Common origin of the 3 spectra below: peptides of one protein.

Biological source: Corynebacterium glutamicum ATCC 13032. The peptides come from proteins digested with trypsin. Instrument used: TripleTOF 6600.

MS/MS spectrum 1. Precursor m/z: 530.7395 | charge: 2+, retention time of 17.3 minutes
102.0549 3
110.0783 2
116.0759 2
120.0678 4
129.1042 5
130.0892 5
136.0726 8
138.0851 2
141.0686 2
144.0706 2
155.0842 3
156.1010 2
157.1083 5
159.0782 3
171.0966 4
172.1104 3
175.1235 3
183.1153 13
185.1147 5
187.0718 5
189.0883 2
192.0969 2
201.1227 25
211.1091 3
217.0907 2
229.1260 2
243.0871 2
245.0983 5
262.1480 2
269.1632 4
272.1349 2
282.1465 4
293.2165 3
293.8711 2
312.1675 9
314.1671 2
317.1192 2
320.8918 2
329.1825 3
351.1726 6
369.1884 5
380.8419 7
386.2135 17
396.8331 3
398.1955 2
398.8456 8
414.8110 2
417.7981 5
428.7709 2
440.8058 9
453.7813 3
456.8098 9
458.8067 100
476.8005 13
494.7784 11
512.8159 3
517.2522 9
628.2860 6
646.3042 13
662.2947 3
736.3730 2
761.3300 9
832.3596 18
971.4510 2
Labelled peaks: a1 at 102.0549, y1-18 at 157.1083, a2 at 201.1227, b2-18 at 211.1091, b3-18 at 282.1465, y3-17 at 312.1675, y4-17 at 369.1884, y4 at 386.2135, y5 at 517.2522, y6-18 at 628.2860, y6 at 646.3042, y7 at 761.3300, y8 at 832.3596
Suggested sequence: EVADEMGPGR
Reliability: very high

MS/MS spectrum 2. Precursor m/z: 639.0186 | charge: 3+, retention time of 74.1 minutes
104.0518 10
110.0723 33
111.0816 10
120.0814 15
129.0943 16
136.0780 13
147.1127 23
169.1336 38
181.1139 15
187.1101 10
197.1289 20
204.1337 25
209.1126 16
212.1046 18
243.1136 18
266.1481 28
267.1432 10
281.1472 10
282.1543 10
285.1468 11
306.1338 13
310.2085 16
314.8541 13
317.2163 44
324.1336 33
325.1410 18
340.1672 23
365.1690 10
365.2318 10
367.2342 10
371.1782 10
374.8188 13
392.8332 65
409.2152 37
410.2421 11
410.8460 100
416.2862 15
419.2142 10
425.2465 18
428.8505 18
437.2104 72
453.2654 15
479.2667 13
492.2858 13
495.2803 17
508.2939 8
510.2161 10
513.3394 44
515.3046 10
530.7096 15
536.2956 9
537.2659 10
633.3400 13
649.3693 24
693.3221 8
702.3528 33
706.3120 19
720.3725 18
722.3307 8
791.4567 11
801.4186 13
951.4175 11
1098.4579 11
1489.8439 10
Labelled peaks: M immonium at 104.0518, H immonium at 110.0723, y1 at 147.1127, y2-17 at 187.1101, y2 at 204.1337, y3 at 317.2163, b3 at 324.1336, internal-GLPV at 367.2342, y4 at 416.2862, b4 at 437.2104, y5 at 513.3394, b6 at 633.3400, b7-18 at 702.3528, b7 at 720.3725, b8-18 at 801.4186
Suggested sequence: HADIPVSVMPNAGLPVLGK
Reliability: very high

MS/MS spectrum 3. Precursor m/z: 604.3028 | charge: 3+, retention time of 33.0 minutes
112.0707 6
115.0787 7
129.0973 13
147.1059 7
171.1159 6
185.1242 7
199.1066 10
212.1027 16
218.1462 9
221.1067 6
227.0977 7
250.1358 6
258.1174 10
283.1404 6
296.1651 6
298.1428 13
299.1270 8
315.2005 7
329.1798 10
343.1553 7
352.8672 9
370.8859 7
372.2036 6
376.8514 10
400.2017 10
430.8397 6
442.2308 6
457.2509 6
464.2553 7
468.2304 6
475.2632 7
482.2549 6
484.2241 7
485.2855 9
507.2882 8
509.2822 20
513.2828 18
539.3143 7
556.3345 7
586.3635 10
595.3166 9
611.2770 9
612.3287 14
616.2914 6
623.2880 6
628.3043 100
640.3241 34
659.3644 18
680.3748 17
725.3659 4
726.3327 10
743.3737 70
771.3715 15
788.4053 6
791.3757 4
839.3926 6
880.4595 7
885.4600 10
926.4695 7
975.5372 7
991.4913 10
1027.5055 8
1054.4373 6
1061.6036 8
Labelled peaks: y2 at 218.1462, y3-17 at 329.1798, b4 at 400.2017, b5 at 513.2828, b6-17 at 611.2770, b6 at 628.3043, y6 at 659.3644, b7 at 725.3659, y7-17 at 771.3715, y7 at 788.4053, b8 at 839.3926, y8 at 885.4600
Suggested sequence: RGEGLDPNSPEAIEQAK
Reliability: very high

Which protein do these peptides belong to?
Methionine synthase (Cgl1507, Q8NQD1).

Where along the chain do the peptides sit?
EVADEMGPGR (115-124), HADIPVSVMPNAGLPVLGK (256-274), RGEGLDPNSPEAIEQAK (889-905).

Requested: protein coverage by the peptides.
4%, that is 46 of 1221 residues.